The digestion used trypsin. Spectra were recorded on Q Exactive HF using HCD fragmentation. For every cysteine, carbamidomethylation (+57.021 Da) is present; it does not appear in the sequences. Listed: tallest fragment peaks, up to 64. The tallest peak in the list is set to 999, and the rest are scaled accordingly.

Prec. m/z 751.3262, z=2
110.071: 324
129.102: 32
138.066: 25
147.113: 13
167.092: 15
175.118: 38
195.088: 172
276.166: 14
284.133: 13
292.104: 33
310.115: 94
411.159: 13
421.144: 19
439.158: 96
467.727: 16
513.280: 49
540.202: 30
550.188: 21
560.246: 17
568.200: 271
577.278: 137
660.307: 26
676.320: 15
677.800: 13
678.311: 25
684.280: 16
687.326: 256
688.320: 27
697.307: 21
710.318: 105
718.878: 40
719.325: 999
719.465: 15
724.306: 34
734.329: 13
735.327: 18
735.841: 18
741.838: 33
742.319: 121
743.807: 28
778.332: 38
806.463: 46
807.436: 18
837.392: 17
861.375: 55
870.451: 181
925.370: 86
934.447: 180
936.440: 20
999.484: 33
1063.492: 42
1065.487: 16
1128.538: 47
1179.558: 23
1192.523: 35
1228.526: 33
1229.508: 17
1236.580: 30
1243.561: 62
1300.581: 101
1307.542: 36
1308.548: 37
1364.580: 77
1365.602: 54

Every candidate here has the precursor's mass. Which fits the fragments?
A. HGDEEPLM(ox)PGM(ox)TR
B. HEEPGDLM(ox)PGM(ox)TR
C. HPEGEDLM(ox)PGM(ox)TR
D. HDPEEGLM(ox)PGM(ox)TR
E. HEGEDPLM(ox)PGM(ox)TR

The answer is A, HGDEEPLM(ox)PGM(ox)TR.

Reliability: almost certain, 99%
Interpreted peaks: 110.071: imm. H, 167.092: a2, 175.118: y1, 195.088: b2, 276.166: y2, 292.104: b3-18, 310.115: b3, 411.159: a4, 421.144: b4-18, 439.158: b4, 467.727: y8^2+, 513.280: y5-64, 540.202: a5, 550.188: b5-18, 560.246: y5-17, 568.200: b5, 577.278: y5, 719.325: parent-64^2+, 724.306: y6, 742.319: parent-18^2+, 778.332: b7, 837.392: y7, 861.375: b8-64, 870.451: y8-64, 925.370: b8, 934.447: y8, 999.484: y9-64, 1063.492: y9, 1128.538: y10-64, 1192.523: y10, 1243.561: y11-64, 1300.581: y12-64, 1307.542: y11, 1308.548: y11 iso1, 1364.580: y12